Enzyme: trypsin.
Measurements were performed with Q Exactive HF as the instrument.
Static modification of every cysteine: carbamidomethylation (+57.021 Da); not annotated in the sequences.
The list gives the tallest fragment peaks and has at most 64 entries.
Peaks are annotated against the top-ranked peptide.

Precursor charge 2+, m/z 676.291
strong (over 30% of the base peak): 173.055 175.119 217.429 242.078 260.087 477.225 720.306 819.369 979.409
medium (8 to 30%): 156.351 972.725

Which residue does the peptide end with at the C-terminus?
That is arginine (R).

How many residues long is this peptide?
Residue count: 12.

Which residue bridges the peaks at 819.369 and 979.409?
The gap is 160.040, which matches cysteine (C) with carbamidomethylation, residue mass 160.031.

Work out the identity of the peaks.
979.409 [y8] | 720.306 [y6] | 260.087 [b3] | 175.119 [y1] | 242.078 [b3-18] | 819.369 [y7] | 173.055 [b2] | 477.225 [y4]

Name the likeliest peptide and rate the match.
1. DGSICVNEACAR, probability 99%